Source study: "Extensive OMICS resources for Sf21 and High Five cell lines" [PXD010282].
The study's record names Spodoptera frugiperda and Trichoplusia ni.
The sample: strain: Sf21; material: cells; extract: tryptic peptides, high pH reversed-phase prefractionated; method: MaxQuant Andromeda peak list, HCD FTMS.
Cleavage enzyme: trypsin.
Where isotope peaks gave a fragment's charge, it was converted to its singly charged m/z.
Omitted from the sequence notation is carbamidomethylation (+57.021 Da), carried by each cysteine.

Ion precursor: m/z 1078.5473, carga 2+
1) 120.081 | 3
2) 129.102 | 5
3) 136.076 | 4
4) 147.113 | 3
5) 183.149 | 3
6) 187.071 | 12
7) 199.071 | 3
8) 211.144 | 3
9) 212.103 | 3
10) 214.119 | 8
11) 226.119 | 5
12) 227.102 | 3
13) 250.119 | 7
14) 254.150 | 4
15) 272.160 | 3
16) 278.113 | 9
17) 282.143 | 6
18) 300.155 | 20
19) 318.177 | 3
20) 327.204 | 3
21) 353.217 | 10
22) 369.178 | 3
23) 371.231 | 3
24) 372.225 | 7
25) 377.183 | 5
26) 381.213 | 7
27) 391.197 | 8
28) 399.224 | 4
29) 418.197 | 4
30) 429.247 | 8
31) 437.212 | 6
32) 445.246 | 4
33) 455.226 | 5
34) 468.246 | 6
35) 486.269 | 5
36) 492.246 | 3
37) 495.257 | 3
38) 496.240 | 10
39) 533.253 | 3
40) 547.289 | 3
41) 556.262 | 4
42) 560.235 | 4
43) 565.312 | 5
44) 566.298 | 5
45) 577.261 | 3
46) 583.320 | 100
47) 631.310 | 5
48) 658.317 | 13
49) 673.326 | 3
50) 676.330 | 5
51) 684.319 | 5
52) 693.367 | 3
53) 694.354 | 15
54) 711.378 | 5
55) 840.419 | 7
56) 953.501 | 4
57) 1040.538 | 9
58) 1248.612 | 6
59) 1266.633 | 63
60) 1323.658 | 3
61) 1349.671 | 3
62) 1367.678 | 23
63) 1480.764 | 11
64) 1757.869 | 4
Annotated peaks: 129.102 -> y(1)-H2O, 136.076 -> imm. Y, 147.113 -> y(1), 187.071 -> b(2), 212.103 -> internal PGG, 214.119 -> internal VN, 226.119 -> internal QP, 227.102 -> internal PE, 250.119 -> internal NY-CO, 272.160 -> a(3), 278.113 -> internal NY, 282.143 -> b(3)-H2O, 300.155 -> b(3), 327.204 -> internal LVN, 371.231 -> a(4), 372.225 -> y(3), 377.183 -> internal VNY, 381.213 -> b(4)-H2O, 391.197 -> internal NYL, 399.224 -> b(4), 429.247 -> y(4), 437.212 -> internal PGGPQ, 468.246 -> internal LEQP, 486.269 -> y(5), 492.246 -> internal NYLT, 495.257 -> b(5)-H2O, 496.240 -> b(5)-NH3, 556.262 -> internal PESLE, 566.298 -> y(6)-NH3, 583.320 -> y(6), 658.317 -> b(6)-H2O, 676.330 -> b(6), 684.319 -> internal PESLEQ, 694.354 -> y(7)-NH3, 711.378 -> y(7), 840.419 -> y(8), 953.501 -> y(9), 1040.538 -> y(10), 1248.612 -> y(12)-H2O, 1266.633 -> y(12), 1349.671 -> y(13)-H2O, 1367.678 -> y(13), 1480.764 -> y(14), 1757.869 -> y(16)
Putative IDs:
* EGLVNYLTPESLEQPGGPQK - 0.99
Intensity explained: 86%
Bonds covered: 15 of 19
Neutral mass: 2155.080 Da
Residues the ladder does not order: E1-G2, N5-Y6, P9-E10, P18-Q19